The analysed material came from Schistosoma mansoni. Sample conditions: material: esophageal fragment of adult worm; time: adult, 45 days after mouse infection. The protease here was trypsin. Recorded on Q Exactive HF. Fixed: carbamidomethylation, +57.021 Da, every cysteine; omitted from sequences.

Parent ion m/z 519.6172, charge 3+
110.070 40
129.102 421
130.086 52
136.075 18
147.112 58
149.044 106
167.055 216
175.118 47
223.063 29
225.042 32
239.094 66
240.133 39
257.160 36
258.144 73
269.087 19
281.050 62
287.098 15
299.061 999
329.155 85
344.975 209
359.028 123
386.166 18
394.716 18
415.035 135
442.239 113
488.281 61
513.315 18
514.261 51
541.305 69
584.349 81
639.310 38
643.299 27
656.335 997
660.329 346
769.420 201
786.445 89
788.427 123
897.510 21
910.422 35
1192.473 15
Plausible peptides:
- RGDIVDIKGDGGVQK, 99%
Mods: none
Elemental formula: C65H113N21O23
Calculated mass: 1555.8318 Da
Matched intensity: 53%
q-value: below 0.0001
Order not shown by the fragments: R1-D3, G9-D10, G11-Q14
Assigned peaks: 129.10 -> y1-H2O | 130.09 -> y1-NH3 | 147.11 -> y1 | 257.16 -> y2-H2O | 258.14 -> y2-NH3 | 287.10 -> int. GDGG | 329.16 -> b3 | 394.72 -> y8++ | 442.24 -> b4 | 488.28 -> y5 | 513.32 -> a5 | 541.31 -> b5 | 639.31 -> b6-NH3 | 643.30 -> y7-NH3 | 656.34 -> b6 | 660.33 -> y7 | 769.42 -> b7 | 788.43 -> y8 | 897.51 -> b8